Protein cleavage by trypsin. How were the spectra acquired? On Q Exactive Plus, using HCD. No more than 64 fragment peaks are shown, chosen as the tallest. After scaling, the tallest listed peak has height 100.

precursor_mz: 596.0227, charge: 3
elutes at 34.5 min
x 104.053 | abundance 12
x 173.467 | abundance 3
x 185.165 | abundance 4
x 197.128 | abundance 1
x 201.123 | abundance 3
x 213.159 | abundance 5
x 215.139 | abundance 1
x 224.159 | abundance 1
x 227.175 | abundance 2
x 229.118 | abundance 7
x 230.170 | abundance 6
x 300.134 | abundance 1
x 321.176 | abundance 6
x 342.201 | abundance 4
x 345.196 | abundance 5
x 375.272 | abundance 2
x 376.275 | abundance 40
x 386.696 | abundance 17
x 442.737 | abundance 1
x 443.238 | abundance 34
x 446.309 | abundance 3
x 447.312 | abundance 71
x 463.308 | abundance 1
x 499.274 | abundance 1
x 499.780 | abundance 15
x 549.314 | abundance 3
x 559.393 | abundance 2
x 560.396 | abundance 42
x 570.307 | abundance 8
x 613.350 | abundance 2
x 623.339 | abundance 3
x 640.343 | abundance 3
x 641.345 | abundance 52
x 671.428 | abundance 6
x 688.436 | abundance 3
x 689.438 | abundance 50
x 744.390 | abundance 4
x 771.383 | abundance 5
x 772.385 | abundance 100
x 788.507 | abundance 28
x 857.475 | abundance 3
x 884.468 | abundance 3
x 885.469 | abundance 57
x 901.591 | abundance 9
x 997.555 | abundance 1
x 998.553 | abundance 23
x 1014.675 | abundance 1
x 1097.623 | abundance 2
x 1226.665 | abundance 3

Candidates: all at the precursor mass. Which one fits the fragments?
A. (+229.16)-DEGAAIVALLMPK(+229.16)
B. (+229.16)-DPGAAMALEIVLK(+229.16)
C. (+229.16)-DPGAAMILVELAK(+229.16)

The answer is C. Per candidate, the matched b and y ions number 3 for A, 7 for B and 17 for C.

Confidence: 0.99
Labelled peaks: 772.39 b6, 447.31 y2, 885.47 b7, 641.35 b5, 689.44 y4, 560.40 y3, 376.28 y1, 788.51 y5, 998.55 b8, 104.05 Imm-M, 901.59 y6, 570.31 b4, 229.12 int(VE), 671.43 y4-H2O, 230.17 tag ion, 345.20 b1, 213.16 int(LV), 185.17 int(LV-CO), 342.20 int(LVE), 744.39 a6, 1226.67 b10, 857.48 a7, 201.12 int(VE-CO), 623.34 b5-H2O, 1097.62 b9, 227.18 int(IL), 613.35 a5, 499.27 b3, 224.16 y2^2, 1014.68 y7